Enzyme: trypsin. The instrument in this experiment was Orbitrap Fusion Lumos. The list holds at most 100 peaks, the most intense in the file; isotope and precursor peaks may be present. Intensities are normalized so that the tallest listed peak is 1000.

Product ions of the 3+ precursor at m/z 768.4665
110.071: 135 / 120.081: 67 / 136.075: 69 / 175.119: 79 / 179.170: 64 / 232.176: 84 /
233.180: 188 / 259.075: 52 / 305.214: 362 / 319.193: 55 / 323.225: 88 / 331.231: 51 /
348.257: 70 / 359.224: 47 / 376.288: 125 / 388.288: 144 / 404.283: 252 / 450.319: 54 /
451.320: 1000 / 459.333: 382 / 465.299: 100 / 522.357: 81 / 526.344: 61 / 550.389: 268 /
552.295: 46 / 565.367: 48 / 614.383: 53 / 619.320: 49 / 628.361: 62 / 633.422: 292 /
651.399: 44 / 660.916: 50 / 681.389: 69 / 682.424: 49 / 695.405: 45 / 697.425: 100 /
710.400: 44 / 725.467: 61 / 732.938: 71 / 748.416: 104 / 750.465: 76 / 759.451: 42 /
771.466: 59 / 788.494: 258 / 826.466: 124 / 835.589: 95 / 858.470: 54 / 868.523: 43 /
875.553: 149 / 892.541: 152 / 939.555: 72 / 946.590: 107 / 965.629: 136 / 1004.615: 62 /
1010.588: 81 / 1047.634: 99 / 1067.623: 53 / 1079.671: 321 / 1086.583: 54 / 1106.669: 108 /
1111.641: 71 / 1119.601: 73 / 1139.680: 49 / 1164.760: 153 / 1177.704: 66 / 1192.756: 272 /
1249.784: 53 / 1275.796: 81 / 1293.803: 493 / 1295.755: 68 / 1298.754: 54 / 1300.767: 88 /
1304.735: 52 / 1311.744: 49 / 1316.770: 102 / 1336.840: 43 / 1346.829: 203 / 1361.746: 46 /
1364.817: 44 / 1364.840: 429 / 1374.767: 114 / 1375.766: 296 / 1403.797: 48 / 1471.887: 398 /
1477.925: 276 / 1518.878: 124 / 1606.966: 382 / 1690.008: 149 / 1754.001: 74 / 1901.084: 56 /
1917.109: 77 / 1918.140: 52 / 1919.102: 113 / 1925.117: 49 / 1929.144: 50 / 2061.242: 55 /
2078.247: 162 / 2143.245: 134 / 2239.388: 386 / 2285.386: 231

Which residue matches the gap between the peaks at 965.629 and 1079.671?
The spacing of 114.042 matches asparagine (N), whose residue mass is 114.043.

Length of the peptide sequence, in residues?
Residues: 12.

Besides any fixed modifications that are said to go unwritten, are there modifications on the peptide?
Yes. The peptide carries the following: a TMTpro tag on the N-terminus, a TMTpro tag on K2, oxidation on M10 and a TMTpro tag on K12.

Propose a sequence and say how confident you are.
[TMTpro]-VK[TMTpro]ENLTALEM[Oxidation]VK[TMTpro]
ID confidence: 99%

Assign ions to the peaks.
intact tag = 305.214; a1 = 376.288; b1 = 404.283; y1 = 451.320; y2 = 550.389; y3-64 = 633.422; y3 = 697.425; y4 = 826.466; y5-64 = 875.553; y5 = 939.555; y6-64 = 946.590; b3 = 965.629; y6 = 1010.588; y7-64 = 1047.634; b4 = 1079.671; y7 = 1111.641; a5 = 1164.760; b5 = 1192.756; b6-18 = 1275.796; b6 = 1293.803; a7 = 1336.840; b7-18 = 1346.829; b7 = 1364.840; b8 = 1477.925; b9 = 1606.966; b10-64 = 1690.008; b10 = 1754.001

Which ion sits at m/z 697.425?
That peak, m/z 697.425, is y3: the last 3 residues (MVK), charge 1+.